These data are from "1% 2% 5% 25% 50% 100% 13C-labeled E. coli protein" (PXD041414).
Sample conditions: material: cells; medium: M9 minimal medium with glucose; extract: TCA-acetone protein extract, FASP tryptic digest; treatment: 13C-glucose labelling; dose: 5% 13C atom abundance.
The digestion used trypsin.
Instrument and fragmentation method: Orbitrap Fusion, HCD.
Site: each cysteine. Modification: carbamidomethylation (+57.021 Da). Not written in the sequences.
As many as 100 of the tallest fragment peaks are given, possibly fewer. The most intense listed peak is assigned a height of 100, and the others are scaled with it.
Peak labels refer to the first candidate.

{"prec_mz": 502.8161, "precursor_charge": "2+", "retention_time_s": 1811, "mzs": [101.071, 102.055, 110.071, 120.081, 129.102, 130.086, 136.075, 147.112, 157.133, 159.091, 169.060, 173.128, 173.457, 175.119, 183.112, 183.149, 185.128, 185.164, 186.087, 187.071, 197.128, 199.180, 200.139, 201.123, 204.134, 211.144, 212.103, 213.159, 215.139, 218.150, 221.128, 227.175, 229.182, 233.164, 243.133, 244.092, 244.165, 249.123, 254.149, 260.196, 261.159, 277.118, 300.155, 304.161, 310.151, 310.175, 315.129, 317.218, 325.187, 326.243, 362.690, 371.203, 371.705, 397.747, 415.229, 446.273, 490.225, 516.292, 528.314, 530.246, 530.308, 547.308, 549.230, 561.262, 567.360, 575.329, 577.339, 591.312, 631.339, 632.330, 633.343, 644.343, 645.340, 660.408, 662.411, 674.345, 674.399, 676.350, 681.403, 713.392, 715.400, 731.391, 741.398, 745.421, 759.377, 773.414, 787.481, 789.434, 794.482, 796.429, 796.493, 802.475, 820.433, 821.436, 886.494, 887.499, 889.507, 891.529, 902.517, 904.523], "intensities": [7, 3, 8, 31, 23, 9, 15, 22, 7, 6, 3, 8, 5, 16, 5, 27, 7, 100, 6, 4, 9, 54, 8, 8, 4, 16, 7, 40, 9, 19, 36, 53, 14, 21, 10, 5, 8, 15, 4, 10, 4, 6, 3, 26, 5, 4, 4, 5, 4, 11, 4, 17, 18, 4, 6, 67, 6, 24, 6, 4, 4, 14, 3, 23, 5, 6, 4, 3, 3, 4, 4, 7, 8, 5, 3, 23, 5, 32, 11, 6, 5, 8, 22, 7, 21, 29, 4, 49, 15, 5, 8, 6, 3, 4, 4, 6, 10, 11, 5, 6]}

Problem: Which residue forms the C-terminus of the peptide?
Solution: Lysine, K.

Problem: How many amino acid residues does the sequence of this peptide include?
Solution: 9 residues long.

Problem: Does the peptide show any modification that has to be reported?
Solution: No.

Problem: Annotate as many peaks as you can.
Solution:
y1 147.112
y2 218.150
y3 317.218
y5 567.360
y6 681.403
y7 794.482
y7(2+) 397.747
y8(2+) 446.273
b2 211.144
b5 575.329
b7 787.481
y1-H2O 129.102
y1-NH3 130.086
y2-H2O 200.139
y2-NH3 201.123
a2 183.149
imm H 110.071

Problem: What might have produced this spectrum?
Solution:
- LPLNHLVAK	99%

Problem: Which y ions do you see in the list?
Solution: y1, y2, y3, y5, y6, y7 and y8.

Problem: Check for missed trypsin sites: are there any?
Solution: None.